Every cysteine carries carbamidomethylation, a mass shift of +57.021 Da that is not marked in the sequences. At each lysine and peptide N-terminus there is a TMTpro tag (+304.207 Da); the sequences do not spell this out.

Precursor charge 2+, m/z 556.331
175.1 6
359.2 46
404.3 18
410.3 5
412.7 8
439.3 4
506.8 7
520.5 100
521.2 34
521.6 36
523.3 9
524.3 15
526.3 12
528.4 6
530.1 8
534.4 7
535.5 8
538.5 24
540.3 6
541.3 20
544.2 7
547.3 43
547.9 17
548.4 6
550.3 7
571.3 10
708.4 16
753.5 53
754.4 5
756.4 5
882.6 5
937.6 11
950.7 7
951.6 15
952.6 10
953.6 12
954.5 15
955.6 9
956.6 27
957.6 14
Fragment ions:
175.1 y1 +R
359.2 y3 +AL
571.3 y5 +PD
708.4 y6 +H
404.3 b1 +V
541.3 b2 +H
753.5 b4 +PD
412.7 b5^2 +A
937.6 b6 +L
523.3 b2-18
524.3 b2-17
547.3 parent-18^2
754.4 b4 isotope
Interpretation: VHPDALR (99%)
PTMs: only the fixed ones
Formula: C43[13C]7H83N13[15N]2O13
Monoisotopic mass: 1110.6470 Da
Cleavages seen: 5 of 6
Neutral mass: 1110.647 Da

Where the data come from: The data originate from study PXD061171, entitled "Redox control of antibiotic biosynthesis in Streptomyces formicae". Sample origin: Streptomyces formicae. The peptides result from digestion with trypsin. Precursors were fragmented using CID; instrument: Orbitrap Eclipse. Expect fragment mass errors of up to 0.5 m/z.